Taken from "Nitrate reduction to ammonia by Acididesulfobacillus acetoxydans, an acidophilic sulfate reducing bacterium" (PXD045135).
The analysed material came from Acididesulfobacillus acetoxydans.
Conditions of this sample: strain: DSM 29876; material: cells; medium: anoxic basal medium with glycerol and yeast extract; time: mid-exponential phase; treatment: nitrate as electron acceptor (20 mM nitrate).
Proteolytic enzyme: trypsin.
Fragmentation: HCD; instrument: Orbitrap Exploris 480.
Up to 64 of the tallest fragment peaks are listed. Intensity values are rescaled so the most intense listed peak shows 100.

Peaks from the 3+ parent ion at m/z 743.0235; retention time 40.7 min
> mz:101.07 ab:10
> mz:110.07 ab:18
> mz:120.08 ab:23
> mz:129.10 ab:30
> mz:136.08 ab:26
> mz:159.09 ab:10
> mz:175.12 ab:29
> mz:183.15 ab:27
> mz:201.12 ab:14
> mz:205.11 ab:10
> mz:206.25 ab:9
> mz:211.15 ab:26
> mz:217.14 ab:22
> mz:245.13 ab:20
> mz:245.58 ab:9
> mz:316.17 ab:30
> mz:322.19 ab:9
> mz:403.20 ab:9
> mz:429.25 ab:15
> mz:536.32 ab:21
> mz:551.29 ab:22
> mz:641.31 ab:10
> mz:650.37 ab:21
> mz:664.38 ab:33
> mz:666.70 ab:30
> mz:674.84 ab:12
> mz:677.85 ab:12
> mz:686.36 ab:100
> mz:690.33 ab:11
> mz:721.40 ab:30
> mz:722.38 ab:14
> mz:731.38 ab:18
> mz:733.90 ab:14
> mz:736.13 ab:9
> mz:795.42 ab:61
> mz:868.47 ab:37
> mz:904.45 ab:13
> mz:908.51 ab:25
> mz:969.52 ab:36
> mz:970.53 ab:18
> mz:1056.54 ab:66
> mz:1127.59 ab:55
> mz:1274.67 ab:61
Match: WNIHSMYGDSQIMQTLFR [very likely, 90%]
Elemental formula: C99H147N27O28S2
Matched intensity: 25%
Bonds covered: 6 of 17
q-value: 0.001
Source protein: nitrate reductase (quinone) (DEACI_1355, A0A8S0WF62)
Observed mass: 2226.049 Da
What each peak is: 101.07 is imm. Q, 110.07 is imm. H, 120.08 is imm. F, 136.08 is imm. Y, 159.09 is imm. W, 175.12 is y1, 322.19 is y2, 536.32 is y4, 664.38 is y5, 795.42 is y6, 908.51 is y7
Apparently also in the isolation window: IPFASTFAVFATGR (2+, m/z 742.90): 211.15 is b2, 429.25 is b4, 650.37 is y6, 721.40 is y7, 868.47 is y8, 969.52 is y9, 1127.59 is y11, 1274.67 is y12